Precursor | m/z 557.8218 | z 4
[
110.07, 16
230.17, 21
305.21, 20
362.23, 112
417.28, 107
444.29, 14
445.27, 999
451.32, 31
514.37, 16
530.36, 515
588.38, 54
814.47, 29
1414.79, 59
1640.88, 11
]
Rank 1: [+304.2071]-LTTLRPGGAQDPEHK[+304.2071] (unlikely, 35%); or [+304.2071]-SHDTIRTSVLPEHK[+304.2071] (unlikely, 20%)
Interpreted peaks (top candidate):
[
110.07, 16 = imm. H
230.17, 21 = unassigned
305.21, 20 = intact tag
362.23, 112 = unassigned
417.28, 107 = unassigned
444.29, 14 = unassigned
445.27, 999 = unassigned
451.32, 31 = y1
514.37, 16 = unassigned
530.36, 515 = unassigned
588.38, 54 = y2
814.47, 29 = y4
1414.79, 59 = b11
1640.88, 11 = b13
]

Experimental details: Taxonomy: Mus musculus. Recorded for this sample: strain: C57BL/6J; genotype: wild type; mixed in run: ages 6, 15, 24 and 30 months. The peptides come from proteins digested with trypsin. The spectra were recorded on Orbitrap Fusion Lumos.